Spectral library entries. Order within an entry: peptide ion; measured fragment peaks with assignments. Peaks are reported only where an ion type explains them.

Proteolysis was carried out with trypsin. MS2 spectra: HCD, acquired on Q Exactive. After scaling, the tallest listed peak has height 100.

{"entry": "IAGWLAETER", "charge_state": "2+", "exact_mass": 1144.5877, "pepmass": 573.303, "mz": [84.045, 86.097, 102.055, 157.133, 158.092, 159.091, 175.118, 185.128, 216.113, 242.149, 244.109, 294.143, 315.144, 357.189, 400.232, 405.207, 428.227, 534.249, 605.286, 718.369, 904.448, 961.468, 1032.506], "height": [2, 100, 2, 24, 4, 11, 11, 20, 7, 7, 8, 6, 6, 3, 12, 3, 8, 8, 33, 36, 7, 30, 17], "annotation": ["immonium E-H2O", "immonium L/I", "immonium E", "a2", "y1-NH3", "immonium W", "y1", "b2", "int(GW-CO)", "b3", "int(GW)", "y5-H2O++", "int(AGW)", "int(GWL)", "a4", "y3", "b4", "y4", "y5", "y6", "y7", "y8", "y9"]}
Posterior probability: 90%

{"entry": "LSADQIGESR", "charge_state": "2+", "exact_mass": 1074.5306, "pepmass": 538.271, "mz": [86.097, 101.071, 102.055, 131.081, 159.076, 173.128, 175.118, 183.112, 187.070, 201.122, 244.092, 254.148, 262.149, 274.102, 315.128, 336.174, 357.175, 387.186, 391.189, 402.159, 430.203, 448.213, 487.246, 497.234, 498.219, 515.241, 529.268, 561.296, 628.323, 671.343, 672.324, 689.352, 787.353, 804.380, 858.392, 875.417, 944.433, 962.448], "height": [100, 6, 2, 5, 7, 37, 7, 23, 6, 37, 9, 18, 25, 7, 11, 2, 2, 8, 5, 7, 2, 82, 2, 2, 3, 9, 2, 43, 5, 2, 10, 38, 2, 36, 2, 58, 2, 47], "annotation": ["immonium L/I", "immonium Q", "immonium E", "int(SA-CO)", "int(SA)", "a2", "y1", "b2-H2O", "int(AD)", "b2", "int(DQ)", "b3-H2O", "y2", "int(SAD)", "int(ADQ)", "y6-H2O++", "int(DQI)", "b4", "y3", "int(SADQ)", "y4-H2O", "y4", "a5", "b5-H2O", "b5-NH3", "b5", "prec-H2O++", "y5", "b6", "y6-H2O", "y6-NH3", "y6", "y7-NH3", "y7", "y8-NH3", "y8", "y9-H2O", "y9"]}
Posterior probability: 99%